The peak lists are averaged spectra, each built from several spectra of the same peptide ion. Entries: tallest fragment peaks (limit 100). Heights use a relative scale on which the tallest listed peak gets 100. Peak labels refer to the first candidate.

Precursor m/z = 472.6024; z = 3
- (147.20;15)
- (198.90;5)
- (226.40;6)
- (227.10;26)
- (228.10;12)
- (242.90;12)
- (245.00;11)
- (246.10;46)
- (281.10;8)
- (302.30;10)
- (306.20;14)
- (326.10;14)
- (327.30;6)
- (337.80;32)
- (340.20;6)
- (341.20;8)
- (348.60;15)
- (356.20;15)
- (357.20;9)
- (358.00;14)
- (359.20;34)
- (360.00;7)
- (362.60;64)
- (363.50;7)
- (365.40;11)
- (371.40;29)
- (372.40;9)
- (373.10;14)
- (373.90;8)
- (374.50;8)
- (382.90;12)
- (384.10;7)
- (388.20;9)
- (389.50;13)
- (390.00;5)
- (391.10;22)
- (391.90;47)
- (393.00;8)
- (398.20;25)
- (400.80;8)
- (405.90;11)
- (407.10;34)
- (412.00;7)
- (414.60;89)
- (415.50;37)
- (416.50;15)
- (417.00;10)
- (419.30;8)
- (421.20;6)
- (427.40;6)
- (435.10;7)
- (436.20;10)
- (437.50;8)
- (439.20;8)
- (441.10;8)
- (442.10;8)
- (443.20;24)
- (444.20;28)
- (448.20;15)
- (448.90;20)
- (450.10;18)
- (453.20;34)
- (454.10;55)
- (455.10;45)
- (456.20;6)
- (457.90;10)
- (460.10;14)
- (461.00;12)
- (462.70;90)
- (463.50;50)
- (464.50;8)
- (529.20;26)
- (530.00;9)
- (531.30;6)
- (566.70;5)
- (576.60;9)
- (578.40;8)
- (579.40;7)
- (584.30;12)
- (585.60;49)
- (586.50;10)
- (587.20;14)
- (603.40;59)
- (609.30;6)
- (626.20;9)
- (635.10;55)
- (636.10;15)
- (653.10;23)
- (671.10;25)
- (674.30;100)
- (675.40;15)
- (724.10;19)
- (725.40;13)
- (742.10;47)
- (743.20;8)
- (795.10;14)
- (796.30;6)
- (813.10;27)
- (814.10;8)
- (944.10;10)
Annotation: 147.20 [y1 +K], 246.10 [y2 +V], 359.20 [y3 +L], 603.40 [y5 +ML], 302.30 [y5(2+)], 674.30 [y6 +A], 337.80 [y6(2+)], 373.10 [y7(2+) +A], 417.00 [y8(2+) +S], 587.20 [y11(2+) +LID], 242.90 [b2 +NQ], 356.20 [b3 +L], 584.30 [b5 +ID], 671.10 [b6 +S], 742.10 [b7 +A], 407.10 [b8(2+) +A], 529.20 [b10(2+) +ML], 585.60 [b11(2+) +L], 635.10 [b12(2+) +V], 341.20 [y3-H2O], 362.60 [b7-H2O(2+)], 675.40 [y6 M+1], 743.20 [b7 M+1]
Putative IDs:
- NQLIDSAAMLLVK [0.99]
Mods: none
Monoisotopic mass: 1414.7854 Da
Explained intensity: 36%
Stretches of unproven order: N1-Q2, I4-D5, M9-L10

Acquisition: Sample origin: Schizosaccharomyces pombe. Peptides were fragmented with CID. Fragment masses are of low resolution, good to about 0.5 m/z.